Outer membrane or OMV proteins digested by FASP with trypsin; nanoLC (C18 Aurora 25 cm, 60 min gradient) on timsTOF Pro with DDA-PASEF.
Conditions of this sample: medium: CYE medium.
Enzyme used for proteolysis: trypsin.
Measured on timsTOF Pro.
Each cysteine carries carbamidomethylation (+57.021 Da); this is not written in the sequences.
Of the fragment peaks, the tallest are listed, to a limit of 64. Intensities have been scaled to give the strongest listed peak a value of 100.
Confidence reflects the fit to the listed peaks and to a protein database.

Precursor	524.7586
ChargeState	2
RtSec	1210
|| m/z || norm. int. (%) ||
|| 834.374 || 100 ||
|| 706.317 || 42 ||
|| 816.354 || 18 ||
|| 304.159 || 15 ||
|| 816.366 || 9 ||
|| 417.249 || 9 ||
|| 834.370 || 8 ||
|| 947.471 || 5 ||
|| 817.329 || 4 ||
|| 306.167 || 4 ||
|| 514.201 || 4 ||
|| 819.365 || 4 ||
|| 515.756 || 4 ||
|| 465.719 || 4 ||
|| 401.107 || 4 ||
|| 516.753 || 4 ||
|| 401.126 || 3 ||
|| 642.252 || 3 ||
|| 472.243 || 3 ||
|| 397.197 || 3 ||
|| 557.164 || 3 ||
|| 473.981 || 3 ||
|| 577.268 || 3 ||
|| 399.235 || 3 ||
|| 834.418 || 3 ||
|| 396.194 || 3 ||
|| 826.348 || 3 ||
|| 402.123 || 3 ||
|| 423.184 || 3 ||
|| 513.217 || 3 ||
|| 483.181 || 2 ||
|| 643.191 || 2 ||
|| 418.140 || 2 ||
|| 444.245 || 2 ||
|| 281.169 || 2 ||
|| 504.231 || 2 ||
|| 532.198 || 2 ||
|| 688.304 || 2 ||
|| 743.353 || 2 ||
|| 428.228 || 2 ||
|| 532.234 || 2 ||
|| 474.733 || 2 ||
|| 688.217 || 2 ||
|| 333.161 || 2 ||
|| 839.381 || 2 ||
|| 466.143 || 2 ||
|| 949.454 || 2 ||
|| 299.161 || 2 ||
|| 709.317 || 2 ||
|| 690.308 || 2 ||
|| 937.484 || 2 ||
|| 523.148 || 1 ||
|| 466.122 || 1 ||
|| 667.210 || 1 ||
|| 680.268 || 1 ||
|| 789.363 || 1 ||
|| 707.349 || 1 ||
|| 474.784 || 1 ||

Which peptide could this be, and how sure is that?
TIQECIER
Estimated confidence: confident, 99%

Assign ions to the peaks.
304.159 (y(2)), 417.249 (y(3)), 577.268 (y(4)), 706.317 (y(5)), 834.374 (y(6)), 947.471 (y(7)), 472.243 (b(4)), 399.235 (y(3)-H2O), 688.304 (y(5)-H2O), 816.366 (y(6)-H2O), 465.719 (y(7)-NH3²⁺), 444.245 (a(4)), 515.756 (prec-H2O²⁺), 418.140 (QEC internal)

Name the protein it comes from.
DNA-directed RNA polymerase subunit beta (rpoB, A5FIJ3), residues 81 to 88.

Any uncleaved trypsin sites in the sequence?
No.

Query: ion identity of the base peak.
For m/z 834.374, the assignment is y(6): the last 6 residues (QECIER), charge 1+.

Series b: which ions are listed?
b4.